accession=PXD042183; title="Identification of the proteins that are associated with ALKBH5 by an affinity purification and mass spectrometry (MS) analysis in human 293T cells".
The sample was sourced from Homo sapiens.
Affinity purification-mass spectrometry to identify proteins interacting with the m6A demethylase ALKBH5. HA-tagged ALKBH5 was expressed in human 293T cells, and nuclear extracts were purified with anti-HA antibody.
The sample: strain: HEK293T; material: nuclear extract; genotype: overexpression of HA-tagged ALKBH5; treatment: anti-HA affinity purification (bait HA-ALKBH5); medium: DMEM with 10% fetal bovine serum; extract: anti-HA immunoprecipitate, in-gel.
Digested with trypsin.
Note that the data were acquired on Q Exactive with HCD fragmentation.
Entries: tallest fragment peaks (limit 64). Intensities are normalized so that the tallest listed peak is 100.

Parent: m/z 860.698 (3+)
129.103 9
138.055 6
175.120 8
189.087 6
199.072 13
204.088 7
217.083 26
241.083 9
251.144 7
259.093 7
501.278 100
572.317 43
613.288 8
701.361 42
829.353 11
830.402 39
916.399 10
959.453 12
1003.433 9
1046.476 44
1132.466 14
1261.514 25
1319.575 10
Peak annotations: y5 (501.278); y10 (1046.476); y6 (572.317); y7 (701.361); y8 (830.402); internal ES (217.083); b11 (1261.514); b10 (1132.466); internal ES-18 (199.072); y9 (959.453); b7 (829.353); y13 (1319.575); b8 (916.399); b9 (1003.433); internal EE-18 (241.083); b5 (613.288); y1 (175.120); y5^2 (251.144); internal EE (259.093); internal ES-28 (189.087)
Proposed sequence: KPEEESESSEEGSESEEEAPAGTR
Certainty: 99%
Mods: none
Theoretical neutral mass: 2579.0631 Da
Protein: Treacle protein (TCOF1, Q13428)
Protein's organism: Homo sapiens
Residues whose order the peaks leave open: K1-E5, S6-E7, G12-E14, P20-T23